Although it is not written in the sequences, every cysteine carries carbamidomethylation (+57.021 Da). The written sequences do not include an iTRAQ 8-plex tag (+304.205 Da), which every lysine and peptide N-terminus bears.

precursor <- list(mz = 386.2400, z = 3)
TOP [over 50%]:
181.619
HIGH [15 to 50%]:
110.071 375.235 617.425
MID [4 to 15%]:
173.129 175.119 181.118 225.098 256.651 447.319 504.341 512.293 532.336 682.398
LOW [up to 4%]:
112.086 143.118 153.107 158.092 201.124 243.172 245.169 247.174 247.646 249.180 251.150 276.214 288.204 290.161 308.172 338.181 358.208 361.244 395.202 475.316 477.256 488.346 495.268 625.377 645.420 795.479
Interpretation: NLISHLR
Probability correct: 55%
Also possible: GAVLLSHR (5%)
The fragments do not clearly separate these candidates.
Annotated peaks (first sequence): 110.071: immonium H, 112.086: immonium R-NH3, 158.092: y1-NH3, 173.129: internal IS-CO, 175.119: y1, 201.124: internal IS, 225.098: internal SH, 247.646: y4-H2O²⁺, 251.150: internal HL, 256.651: y4²⁺, 288.204: y2, 338.181: internal ISH, 495.268: y4-NH3, 504.341: a2, 512.293: y4, 532.336: b2, 617.425: a3, 625.377: y5, 645.420: b3

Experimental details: Biological source: Capra hircus. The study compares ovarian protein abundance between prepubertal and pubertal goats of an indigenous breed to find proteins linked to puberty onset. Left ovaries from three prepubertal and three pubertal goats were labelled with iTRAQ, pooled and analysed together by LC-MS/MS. Sample conditions: strain: Anhui white goat; material: ovary; itraq mix: prepubertal and pubertal ovaries. Enzyme: trypsin. Analysis was carried out on Q Exactive HF.